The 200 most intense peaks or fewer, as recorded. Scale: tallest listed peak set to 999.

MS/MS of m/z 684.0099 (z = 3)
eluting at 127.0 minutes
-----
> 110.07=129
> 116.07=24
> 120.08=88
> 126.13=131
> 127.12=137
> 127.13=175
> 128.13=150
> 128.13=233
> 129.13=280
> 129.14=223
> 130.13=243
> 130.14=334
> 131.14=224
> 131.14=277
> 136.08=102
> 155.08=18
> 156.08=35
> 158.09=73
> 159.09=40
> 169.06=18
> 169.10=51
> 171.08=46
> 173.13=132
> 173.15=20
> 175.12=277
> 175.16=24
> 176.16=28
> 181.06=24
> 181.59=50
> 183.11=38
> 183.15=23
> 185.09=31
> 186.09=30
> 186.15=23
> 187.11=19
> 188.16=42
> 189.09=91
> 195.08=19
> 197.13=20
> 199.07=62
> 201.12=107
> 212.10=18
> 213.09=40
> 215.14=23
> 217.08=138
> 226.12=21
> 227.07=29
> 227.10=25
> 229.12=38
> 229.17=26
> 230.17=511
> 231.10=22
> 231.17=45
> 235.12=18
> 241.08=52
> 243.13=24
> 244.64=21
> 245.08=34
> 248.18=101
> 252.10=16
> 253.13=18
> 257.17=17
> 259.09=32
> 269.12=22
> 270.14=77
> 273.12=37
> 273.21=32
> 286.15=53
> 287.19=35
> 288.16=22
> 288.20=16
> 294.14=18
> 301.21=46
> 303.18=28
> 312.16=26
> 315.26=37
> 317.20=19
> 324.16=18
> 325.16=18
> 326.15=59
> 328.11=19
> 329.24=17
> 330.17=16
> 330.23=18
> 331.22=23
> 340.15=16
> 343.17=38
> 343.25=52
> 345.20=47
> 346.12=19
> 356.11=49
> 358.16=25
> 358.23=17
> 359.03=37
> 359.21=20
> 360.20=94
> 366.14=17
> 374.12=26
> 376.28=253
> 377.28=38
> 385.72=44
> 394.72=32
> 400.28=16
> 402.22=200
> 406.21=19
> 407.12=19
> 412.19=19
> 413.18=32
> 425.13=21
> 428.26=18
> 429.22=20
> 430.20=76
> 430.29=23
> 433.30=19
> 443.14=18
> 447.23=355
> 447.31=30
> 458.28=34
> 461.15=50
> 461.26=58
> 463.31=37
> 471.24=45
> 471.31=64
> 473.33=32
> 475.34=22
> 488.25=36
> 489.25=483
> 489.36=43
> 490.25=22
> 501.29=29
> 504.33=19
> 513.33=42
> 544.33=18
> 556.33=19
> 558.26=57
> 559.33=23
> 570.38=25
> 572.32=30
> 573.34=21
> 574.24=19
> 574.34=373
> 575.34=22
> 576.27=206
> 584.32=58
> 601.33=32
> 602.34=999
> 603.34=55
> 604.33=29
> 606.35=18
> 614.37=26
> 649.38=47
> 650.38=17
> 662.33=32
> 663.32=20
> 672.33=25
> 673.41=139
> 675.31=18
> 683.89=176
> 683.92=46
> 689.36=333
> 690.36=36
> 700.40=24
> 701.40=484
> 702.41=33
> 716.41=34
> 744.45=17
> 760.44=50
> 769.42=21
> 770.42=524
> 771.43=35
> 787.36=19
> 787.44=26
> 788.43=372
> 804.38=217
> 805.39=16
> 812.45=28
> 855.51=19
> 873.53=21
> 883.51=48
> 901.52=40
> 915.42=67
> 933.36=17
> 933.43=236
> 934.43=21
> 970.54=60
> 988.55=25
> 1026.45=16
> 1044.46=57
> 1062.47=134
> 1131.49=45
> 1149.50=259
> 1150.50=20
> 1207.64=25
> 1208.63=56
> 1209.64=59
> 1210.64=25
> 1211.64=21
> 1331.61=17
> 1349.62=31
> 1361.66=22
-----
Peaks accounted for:
y1+ +R	175.12
y2+ +Q	303.18
y3+ +G	360.20
y4+ +S	447.23
y5+ +E	576.27
y6+ +L	689.36
y7+ +D	804.38
y8+ +E	933.43
y9+ +E	1062.47
y10+ +S	1149.50
y12+ +SL	1349.62
y12++	675.31
b1+ +(tmt)-G	287.19
b2+ +D	402.22
b3+ +S	489.25
b4+ +L	602.34
b5+ +V	701.40
b6+ +S	788.43
b7+ +L	901.52
b8+ +S	988.55
b11+ +EED	1361.66
y1-NH3+	158.09
y2-NH3+	286.15
y3-NH3+	343.17
y4-H2O+	429.22
y4-NH3+	430.20
y5-H2O+	558.26
y6-NH3+	672.33
y7-NH3+	787.36
y8-H2O+	915.42
y9-H2O+	1044.46
y10-H2O+	1131.49
y12-H2O+	1331.61
b3-H2O+	471.24
b4-H2O+	584.32
b6-H2O+	770.42
b7-H2O+	883.51
b8-H2O+	970.54
a3+	461.26
a4+	574.34
a5+	673.41
a6+	760.44
a7+	873.53
int(VS-H2O)	169.10
int(SL-CO)	173.13
int(SL-H2O)	183.11
int(GQ)	186.09
int(VS)	187.11
int(SE-CO)	189.09
int(SE-H2O)	199.07
int(SL)	201.12
int(LE-CO)	215.14
int(SE)	217.08
int(ED-H2O)	227.07
int(DL)	229.12
int(EE-CO)	231.10
int(EE-H2O)	241.08
int(LE)	243.13
int(ED)	245.08
int(EE)	259.09
int(SLS-H2O)	270.14
int(SGQ)	273.12
int(SLS)	288.16
int(LSE-H2O)	312.16
int(SEE-H2O)	328.11
int(LSE)	330.17
int(EDL-H2O)	340.15
int(SEE)	346.12
int(EED-H2O)	356.11
int(EDL)	358.16
int(EED)	374.12
int(SEED)	461.15
whole tag	230.17
tag reporter	126.13
tag reporter	127.12
tag reporter	127.13
tag reporter	128.13
tag reporter	128.13
tag reporter	129.13
tag reporter	129.14
tag reporter	130.13
tag reporter	130.14
tag reporter	131.14
tag reporter	131.14
whole tag 13C	231.17
b3+ 13C	490.25
a4+ 13C	575.34
b4+ 13C	603.34
y6+ 13C	690.36
b5+ 13C	702.41
b6-H2O+ 13C	771.43
y7+ 13C	805.39
y8+ 13C	934.43
y10+ 13C	1150.50
Ranked matches:
- (tmt)-GDSLVSLSEEDLESGQR	99%
Mods: a TMT 6/10/11-plex tag on the N-terminus; Chemical formula: C81[13C]4H141N22[15N]O35; Bonds covered: 16 of 16; Observed mass: 2049.008 Da; Stretches of unproven order: none

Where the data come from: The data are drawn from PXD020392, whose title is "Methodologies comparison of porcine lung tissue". Sample source (organism): Sus scrofa domesticus. Sample conditions: material: lung tissue; tmt mix: control and hydrogen sulfide inhalation lung samples; fraction: fraction 4. Protease: trypsin. Measured on Orbitrap Fusion Lumos (HCD).